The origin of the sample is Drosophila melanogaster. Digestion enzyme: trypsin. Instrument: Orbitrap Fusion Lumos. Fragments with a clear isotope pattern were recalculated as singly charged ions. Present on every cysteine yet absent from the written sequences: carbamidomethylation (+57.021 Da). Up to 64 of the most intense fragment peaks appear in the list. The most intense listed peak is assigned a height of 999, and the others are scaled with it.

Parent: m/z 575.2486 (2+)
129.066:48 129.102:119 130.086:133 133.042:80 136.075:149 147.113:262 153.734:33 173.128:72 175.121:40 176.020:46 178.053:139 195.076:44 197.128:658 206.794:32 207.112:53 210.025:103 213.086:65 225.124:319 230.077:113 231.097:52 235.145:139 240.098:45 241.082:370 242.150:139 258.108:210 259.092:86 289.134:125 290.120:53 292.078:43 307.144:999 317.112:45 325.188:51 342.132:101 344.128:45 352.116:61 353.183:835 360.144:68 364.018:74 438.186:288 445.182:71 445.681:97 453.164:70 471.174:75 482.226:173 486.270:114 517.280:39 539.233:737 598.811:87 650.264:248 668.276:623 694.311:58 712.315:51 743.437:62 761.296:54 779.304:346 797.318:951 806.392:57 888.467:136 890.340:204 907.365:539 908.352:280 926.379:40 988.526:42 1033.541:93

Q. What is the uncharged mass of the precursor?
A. The neutral mass is 1148.483 Da, from (m/z − 1.00728) × 2.

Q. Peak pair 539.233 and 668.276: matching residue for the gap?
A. Gap: 129.043 | Match: glutamate (E) | Residue mass: 129.043

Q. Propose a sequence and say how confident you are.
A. (pyro)-QLQEETMCK [0.99]

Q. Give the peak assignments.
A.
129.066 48 unassigned
129.102 119 y1-H2O
130.086 133 y1-NH3
133.042 80 imm C(cam)
136.075 149 unassigned
147.113 262 y1
153.734 33 unassigned
173.128 72 unassigned
175.121 40 unassigned
176.020 46 unassigned
178.053 139 unassigned
195.076 44 unassigned
197.128 658 a2
206.794 32 unassigned
207.112 53 b2-H2O
210.025 103 unassigned
213.086 65 internal ET-H2O
225.124 319 b2
230.077 113 unassigned
231.097 52 internal ET
235.145 139 unassigned
240.098 45 internal QE-H2O
241.082 370 internal EE-H2O
242.150 139 internal LQ
258.108 210 internal QE
259.092 86 internal EE
289.134 125 y2-H2O
290.120 53 y2-NH3
292.078 43 internal MC
307.144 999 y2
317.112 45 unassigned
325.188 51 a3
342.132 101 unassigned
344.128 45 unassigned
352.116 61 unassigned
353.183 835 b3
360.144 68 unassigned
364.018 74 unassigned
438.186 288 y3
445.182 71 unassigned
445.681 97 unassigned
453.164 70 unassigned
471.174 75 unassigned
482.226 173 b4
486.270 114 unassigned
517.280 39 unassigned
539.233 737 y4
598.811 87 unassigned
650.264 248 y5-H2O
668.276 623 y5
694.311 58 b6-H2O
712.315 51 b6
743.437 62 unassigned
761.296 54 unassigned
779.304 346 y6-H2O
797.318 951 y6
806.392 57 unassigned
888.467 136 unassigned
890.340 204 unassigned
907.365 539 y7-H2O
908.352 280 y7-NH3
926.379 40 unassigned
988.526 42 unassigned
1033.541 93 unassigned

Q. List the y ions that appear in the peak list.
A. y1, y2, y3, y4, y5 and y6.

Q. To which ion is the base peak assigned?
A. The signal at m/z 307.144 corresponds to y2, namely the last 2 residues (CK), charge 1+.

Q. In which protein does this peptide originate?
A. QKR58E-1 (qkr58E-1, O44435), residues 143 to 151.